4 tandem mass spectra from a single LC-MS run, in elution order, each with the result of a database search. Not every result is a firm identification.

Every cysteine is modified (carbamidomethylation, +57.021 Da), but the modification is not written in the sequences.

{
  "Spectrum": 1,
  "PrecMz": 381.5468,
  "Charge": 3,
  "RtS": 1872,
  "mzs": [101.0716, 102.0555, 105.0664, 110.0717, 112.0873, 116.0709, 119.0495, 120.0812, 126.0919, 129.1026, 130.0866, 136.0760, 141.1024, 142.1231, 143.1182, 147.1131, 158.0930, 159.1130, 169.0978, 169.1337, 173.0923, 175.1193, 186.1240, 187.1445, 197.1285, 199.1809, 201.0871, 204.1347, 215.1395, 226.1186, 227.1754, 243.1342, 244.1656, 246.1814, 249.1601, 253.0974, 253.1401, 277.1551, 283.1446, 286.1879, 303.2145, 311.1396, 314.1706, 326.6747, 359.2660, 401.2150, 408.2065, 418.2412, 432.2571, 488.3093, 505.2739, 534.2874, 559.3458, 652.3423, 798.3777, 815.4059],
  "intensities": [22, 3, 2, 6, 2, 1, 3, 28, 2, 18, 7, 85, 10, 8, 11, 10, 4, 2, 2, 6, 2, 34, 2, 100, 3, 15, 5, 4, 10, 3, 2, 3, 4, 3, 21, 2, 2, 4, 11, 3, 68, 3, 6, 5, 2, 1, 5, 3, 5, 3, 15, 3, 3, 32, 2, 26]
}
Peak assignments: none
Interpretation: none found

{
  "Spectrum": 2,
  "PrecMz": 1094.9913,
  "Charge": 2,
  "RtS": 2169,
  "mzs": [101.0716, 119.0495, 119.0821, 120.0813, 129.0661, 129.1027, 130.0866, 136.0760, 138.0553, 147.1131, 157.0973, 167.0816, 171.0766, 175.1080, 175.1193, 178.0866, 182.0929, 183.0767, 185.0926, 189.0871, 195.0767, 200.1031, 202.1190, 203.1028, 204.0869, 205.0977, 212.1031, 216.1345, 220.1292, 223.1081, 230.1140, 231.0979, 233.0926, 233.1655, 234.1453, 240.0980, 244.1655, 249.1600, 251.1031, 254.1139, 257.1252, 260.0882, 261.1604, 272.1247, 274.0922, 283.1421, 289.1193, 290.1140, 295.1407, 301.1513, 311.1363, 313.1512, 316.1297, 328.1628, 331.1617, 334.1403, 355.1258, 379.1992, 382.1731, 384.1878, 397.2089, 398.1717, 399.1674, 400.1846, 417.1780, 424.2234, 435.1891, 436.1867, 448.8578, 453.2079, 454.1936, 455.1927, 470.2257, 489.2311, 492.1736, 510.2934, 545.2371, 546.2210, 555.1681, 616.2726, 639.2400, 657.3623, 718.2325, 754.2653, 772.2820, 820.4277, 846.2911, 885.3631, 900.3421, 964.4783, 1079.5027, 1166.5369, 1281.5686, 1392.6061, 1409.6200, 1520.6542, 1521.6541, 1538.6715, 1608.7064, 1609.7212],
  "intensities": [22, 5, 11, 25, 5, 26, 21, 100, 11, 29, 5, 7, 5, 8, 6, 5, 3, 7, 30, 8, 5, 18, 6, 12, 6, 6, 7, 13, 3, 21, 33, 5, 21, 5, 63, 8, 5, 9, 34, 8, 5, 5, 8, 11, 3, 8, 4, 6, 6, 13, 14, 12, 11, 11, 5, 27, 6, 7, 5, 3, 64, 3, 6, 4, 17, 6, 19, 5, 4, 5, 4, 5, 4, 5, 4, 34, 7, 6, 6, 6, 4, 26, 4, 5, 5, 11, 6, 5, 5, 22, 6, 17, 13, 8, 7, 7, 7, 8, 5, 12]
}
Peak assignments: 147.11: y1 | 234.15: y2 | 397.21: y3 | 510.29: y4 | 657.36: y5 | 820.43: y6 | 964.48: y8 | 1079.50: y9 | 1166.54: y10 | 1281.57: y11 | 1409.62: y12 | 1608.71: y14 | 251.10: b2 | 129.10: y1-H2O | 130.09: y1-NH3 | 216.13: y2-H2O | 379.20: y3-H2O | 1392.61: y12-NH3 | 1520.65: y13-NH3 | 233.09: b2-H2O | 334.14: b3-H2O | 435.19: b4-H2O | 223.11: a2 | 171.08: internal ST-H2O | 175.11: internal TT-CO | 185.09: internal TT-H2O | 189.09: internal ST | 200.10: internal QA | 202.12: internal TQ-CO | 203.10: internal TT | 212.10: internal TQ-H2O | 230.11: internal TQ | 233.17: internal FL-CO | 257.13: internal QQ | 260.09: internal SDG | 261.16: internal FL | 283.14: internal TQA-H2O | 301.15: internal TQA | 313.15: internal TTQ-H2O | 328.16: internal QAQ | 331.16: internal TTQ | 398.17: internal SYF | 424.22: internal YFL | 455.19: internal GSYF | 101.07: Imm-Q | 120.08: Imm-F | 136.08: Imm-Y | 1521.65: y13-NH3 M+1
Interpretation: YSTTQAQQDSDGSYFLYSK (prob. 0.99)

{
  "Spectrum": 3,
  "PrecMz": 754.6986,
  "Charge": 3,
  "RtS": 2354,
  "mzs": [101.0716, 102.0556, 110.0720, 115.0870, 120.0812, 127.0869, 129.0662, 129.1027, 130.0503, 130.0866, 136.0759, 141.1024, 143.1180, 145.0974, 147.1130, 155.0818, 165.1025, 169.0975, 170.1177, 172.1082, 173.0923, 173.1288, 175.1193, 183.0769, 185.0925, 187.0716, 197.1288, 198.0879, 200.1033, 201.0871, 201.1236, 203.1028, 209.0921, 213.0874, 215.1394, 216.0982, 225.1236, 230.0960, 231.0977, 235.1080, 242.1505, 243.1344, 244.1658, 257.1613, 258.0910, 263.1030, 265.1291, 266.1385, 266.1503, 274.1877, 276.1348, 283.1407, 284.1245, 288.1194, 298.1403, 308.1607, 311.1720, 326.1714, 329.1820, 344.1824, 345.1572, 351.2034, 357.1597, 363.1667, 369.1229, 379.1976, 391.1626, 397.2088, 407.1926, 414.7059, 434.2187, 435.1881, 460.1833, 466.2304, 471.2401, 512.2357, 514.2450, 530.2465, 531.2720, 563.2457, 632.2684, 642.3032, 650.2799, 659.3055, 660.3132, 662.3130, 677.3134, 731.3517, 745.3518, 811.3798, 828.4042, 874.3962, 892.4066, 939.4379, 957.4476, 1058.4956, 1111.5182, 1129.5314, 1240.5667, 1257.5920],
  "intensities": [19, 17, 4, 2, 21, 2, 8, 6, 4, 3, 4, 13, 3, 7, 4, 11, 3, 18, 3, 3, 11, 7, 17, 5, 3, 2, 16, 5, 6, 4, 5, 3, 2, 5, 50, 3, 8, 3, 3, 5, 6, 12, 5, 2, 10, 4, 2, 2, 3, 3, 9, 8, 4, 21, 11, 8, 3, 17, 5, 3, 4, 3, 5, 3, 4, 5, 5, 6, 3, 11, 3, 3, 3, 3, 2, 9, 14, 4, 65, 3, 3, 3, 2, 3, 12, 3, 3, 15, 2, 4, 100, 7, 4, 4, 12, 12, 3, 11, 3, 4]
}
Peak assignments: 175.12: y1 | 274.19: y2 | 434.22: y3 | 531.27: y4 | 266.14: y4++ | 660.31: y5 | 731.35: y6 | 828.40: y7 | 414.71: y7++ | 957.45: y8 | 1058.50: y9 | 1129.53: y10 | 1257.59: y11 | 243.13: b2 | 344.18: b3 | 530.25: b5 | 677.31: b6 | 892.41: b8 | 257.16: y2-NH3 | 514.25: y4-NH3 | 642.30: y5-H2O | 811.38: y7-NH3 | 939.44: y8-H2O | 1111.52: y10-H2O | 1240.57: y11-NH3 | 225.12: b2-H2O | 326.17: b3-H2O | 397.21: b4-H2O | 512.24: b5-H2O | 659.31: b6-H2O | 874.40: b8-H2O | 102.06: a1 | 215.14: a2 | 141.10: internal PA-CO | 145.10: internal TA-CO | 155.08: internal TA-H2O | 169.10: internal PA | 172.11: internal QA-CO | 173.09: internal TA | 173.13: internal SL-CO | 183.08: internal AE-H2O | 187.07: internal AD | 198.09: internal QS-H2O | 200.10: internal QA | 201.09: internal AE | 201.12: internal SL | 203.10: internal TE-CO | 213.09: internal TE-H2O | 216.10: internal QS | 230.10: internal PC-CO | 231.10: internal TE | 235.11: internal DF-CO | 242.15: internal LQ | 258.09: internal PC | 263.10: internal DF | 276.13: internal FQ | 288.12: internal TAD | 298.14: internal EPA | 311.17: internal QSL-H2O | 329.18: internal QSL | 345.16: internal FQS-H2O | 357.16: internal PCV | 363.17: internal FQS | 391.16: internal DFQ | 435.19: internal TADF | 101.07: Imm-Q | 120.08: Imm-F
Interpretation: EITADFQSLQATEPAEPCVR (prob. 0.99)

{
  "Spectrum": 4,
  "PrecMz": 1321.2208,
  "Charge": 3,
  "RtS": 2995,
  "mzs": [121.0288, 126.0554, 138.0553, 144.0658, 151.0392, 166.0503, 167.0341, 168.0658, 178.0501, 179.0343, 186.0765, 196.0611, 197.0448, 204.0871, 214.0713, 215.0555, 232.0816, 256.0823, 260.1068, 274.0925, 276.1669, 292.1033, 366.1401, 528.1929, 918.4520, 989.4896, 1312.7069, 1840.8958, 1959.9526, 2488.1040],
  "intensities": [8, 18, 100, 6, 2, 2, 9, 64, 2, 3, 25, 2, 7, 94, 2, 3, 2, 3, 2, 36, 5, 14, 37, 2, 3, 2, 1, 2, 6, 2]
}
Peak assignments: none
Interpretation: none found

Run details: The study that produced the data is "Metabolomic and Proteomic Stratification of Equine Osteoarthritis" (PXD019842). The sample comes from Equus caballus. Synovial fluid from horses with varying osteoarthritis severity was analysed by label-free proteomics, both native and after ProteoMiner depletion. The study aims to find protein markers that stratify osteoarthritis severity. Experimental condition: material: synovial fluid; extract: native (no depletion). The digesting enzyme was trypsin. Instrument of acquisition: Q Exactive.